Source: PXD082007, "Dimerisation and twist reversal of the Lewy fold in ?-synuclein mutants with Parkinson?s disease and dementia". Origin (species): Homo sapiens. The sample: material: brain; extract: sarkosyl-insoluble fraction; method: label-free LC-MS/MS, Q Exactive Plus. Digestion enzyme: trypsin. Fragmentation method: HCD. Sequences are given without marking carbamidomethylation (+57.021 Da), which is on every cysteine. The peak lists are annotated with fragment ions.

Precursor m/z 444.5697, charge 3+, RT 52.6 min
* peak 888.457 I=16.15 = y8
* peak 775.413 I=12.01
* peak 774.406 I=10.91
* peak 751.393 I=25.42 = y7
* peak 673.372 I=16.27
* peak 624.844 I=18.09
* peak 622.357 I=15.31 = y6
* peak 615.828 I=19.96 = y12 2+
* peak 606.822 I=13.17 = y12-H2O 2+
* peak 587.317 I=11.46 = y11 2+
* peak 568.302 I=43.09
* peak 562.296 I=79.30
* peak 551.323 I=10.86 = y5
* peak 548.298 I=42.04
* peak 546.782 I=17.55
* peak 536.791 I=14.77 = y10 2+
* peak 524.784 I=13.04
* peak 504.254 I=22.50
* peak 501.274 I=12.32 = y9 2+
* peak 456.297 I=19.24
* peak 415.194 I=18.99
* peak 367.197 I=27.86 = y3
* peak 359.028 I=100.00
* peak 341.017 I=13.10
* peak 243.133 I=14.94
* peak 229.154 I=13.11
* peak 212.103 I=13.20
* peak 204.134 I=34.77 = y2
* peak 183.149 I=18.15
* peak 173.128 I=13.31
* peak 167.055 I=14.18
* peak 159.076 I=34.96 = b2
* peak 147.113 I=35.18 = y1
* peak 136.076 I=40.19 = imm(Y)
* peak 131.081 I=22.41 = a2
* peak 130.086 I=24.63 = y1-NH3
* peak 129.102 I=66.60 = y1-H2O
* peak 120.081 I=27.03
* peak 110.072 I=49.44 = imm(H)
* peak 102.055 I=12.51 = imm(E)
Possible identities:
- TGTALHEAALYGK (prob. 0.99)
Modifications: none; Theoretical neutral mass: 1330.6881 Da; Cleavages seen: 11 of 12; Organism: Homo sapiens